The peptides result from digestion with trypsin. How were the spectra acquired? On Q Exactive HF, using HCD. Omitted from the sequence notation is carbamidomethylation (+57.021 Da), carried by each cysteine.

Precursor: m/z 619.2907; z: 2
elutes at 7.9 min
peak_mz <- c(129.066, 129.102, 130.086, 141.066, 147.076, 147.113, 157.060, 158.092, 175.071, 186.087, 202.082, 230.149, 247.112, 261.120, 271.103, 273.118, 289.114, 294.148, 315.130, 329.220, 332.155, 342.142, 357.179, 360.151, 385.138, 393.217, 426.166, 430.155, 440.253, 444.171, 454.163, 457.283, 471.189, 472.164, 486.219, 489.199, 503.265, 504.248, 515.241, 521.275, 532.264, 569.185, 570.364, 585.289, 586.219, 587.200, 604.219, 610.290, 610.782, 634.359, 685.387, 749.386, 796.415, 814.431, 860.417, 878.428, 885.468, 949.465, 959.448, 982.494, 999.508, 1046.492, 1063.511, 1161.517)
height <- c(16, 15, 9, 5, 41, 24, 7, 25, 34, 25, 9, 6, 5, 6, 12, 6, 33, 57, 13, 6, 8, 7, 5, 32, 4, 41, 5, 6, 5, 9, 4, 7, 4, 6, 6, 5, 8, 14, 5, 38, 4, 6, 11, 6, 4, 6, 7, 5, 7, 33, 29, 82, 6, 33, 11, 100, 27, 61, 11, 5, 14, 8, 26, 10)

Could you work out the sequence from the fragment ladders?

In neutral form, the 2+ precursor at m/z 619.2907 has a mass of 1236.567 Da.

Reading the y ions from the C-terminus, with water plus a proton (19.018) as the start:
y1 147.113: +128.095 = K
y2 294.148: +147.035 = M(+15.99)
y3 393.217: +99.069 = V
y4 521.275: +128.058 = Q
y5 634.359: +113.084 = L/I
y6 749.386: +115.027 = D
y7 878.428: +129.042 = E
y8 949.465: +71.037 = A
y9 1063.511: +114.046 = N
From the end of the y ladder to the whole peptide (MH+): 174.06 = a gap consistent with S + S

b ladder as read from the N-terminus, with a proton (1.007) as the base:
b2 175.071: +174.064 = a gap consistent with S + S
b3 289.114: +114.043 = N
b4 360.151: +71.037 = A
b6 604.219: +244.068 = maybe D + E; order not shown

Reading, N- to C-terminus: <gap 174.064>NAEDLQVM(+15.99)K (unresolved stretches are given as masses). Mass does not tell L from I, so L stands for either.

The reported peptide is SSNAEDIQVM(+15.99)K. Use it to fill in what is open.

Gap 174.064 -> SS (174.064)
Calculated mass 1236.566 Da; observed 1236.567 Da.

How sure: 99%
What each peak is: 129.102 y1-H2O | 130.086 y1-NH3 | 147.076 a2 | 147.113 y1 | 157.060 b2-H2O | 158.092 internal-NA-CO | 175.071 b2 | 186.087 internal-NA | 202.082 internal-SN | 230.149 y2-CH4SO | 247.112 internal-VM(+15.99) | 261.120 a3 | 271.103 b3-H2O | 273.118 internal-SNA | 289.114 b3 | 294.148 y2 | 315.130 internal-NAE | 329.220 y3-CH4SO | 332.155 a4 | 342.142 b4-H2O | 357.179 internal-DIQ | 360.151 b4 | 393.217 y3 | 430.155 internal-NAED | 472.164 b5-NH3 | 486.219 internal-EDIQ | 503.265 y4-H2O | 504.248 y4-NH3 | 521.275 y4 | 570.364 y5-CH4SO | 587.200 b6-NH3 | 604.219 b6 | 610.290 parent-H2O++ | 610.782 parent-NH3++ | 634.359 y5 | 685.387 y6-CH4SO | 749.386 y6 | 814.431 y7-CH4SO | 860.417 y7-H2O | 878.428 y7 | 885.468 y8-CH4SO | 949.465 y8 | 999.508 y9-CH4SO | 1063.511 y9